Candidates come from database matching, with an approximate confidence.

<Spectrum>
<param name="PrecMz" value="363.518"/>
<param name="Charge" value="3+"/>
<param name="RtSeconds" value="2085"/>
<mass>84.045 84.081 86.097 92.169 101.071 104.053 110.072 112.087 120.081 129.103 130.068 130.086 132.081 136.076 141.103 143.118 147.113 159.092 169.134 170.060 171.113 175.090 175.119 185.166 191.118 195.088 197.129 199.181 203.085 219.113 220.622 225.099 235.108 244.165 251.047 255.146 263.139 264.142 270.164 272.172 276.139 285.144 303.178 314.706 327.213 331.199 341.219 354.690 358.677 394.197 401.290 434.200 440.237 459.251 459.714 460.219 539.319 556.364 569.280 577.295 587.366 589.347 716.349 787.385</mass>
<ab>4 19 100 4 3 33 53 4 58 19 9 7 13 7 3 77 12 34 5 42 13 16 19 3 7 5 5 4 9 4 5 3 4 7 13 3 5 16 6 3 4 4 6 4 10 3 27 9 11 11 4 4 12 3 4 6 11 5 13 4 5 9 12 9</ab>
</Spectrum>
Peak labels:
mz,ion
84.045,imm. E-H2O
86.097,imm. L/I
101.071,imm. Q
104.053,imm. M
110.072,imm. H
112.087,imm. R-NH3
120.081,imm. F
143.118,a(2)
171.113,b(2)
175.090,internal MA-CO
175.119,y(1)
191.118,internal AF-CO
203.085,internal MA
219.113,internal AF
220.622,y(3)++
276.139,y(4)-H2O++
285.144,y(4)++
303.178,y(2)
358.677,y(5)++
394.197,y(6)++
440.237,y(3)
459.714,y(7)++
569.280,y(4)
716.349,y(5)
787.385,y(6)
Candidate: GLMAFEHQR (0.99)
PTMs: none
Elemental formula: C47H73N15O13S
Theoretical neutral mass: 1087.5233 Da
Explained intensity: 58%
Source protein: Neutral alpha-glucosidase AB (Ganab, Q8BHN3)
Taxon: Mus musculus
Residues whose order the peaks leave open: G1-L2

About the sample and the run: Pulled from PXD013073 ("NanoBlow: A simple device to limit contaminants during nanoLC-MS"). Origin (species): Mus musculus. Sample details: material: brain tryptic digest; dose: 100 ng peptide injected. Digestion enzyme: trypsin. For these measurements the instrument was Q Exactive and fragmentation was done by HCD.